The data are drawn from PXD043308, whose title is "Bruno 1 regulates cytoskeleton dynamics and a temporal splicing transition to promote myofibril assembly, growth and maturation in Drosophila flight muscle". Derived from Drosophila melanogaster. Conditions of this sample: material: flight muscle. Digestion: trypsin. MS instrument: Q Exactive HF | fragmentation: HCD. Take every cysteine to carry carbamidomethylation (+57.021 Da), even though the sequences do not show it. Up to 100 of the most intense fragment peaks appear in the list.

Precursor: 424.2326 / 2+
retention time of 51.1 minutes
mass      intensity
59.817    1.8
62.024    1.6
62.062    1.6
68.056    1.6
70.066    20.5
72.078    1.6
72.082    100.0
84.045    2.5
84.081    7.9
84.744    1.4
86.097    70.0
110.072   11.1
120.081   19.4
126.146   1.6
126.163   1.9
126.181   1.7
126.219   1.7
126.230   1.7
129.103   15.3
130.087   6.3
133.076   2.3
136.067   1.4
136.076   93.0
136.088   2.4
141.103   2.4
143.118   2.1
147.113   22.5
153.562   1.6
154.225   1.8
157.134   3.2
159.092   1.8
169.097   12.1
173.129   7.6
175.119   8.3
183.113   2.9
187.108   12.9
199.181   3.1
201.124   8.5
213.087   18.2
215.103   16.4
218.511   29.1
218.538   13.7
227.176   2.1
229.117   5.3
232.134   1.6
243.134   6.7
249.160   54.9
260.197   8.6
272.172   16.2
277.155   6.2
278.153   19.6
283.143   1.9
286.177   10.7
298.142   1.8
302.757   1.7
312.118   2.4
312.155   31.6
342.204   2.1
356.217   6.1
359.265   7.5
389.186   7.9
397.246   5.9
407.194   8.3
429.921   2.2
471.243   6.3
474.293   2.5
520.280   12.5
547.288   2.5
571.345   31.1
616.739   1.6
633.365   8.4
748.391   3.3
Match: VDILEMK
Confidence: high
Formula: C37H66N8O12S; Precursor mass error: -1.7 ppm; Share of listed intensity explained: 40%; From protein: Blanks (blanks, Q9VRL8); Position in protein: 14-20; Precursor neutral mass: 846.451 Da; Residues the ladder does not order: none
Fragment assignments: 72.082 [imm V]; 84.045 [imm E-H2O]; 84.081 [imm K-NH3]; 86.097 [imm L/I]; 129.103 [y1-H2O]; 130.087 [y1-NH3]; 147.113 [y1]; 187.108 [a2]; 215.103 [b2]; 278.153 [y2]; 342.204 [internal-DIL]; 356.217 [internal-ILE]; 389.186 [y3-H2O]; 407.194 [y3]; 471.243 [internal-DILE]; 520.280 [y4]; 633.365 [y5]; 748.391 [y6]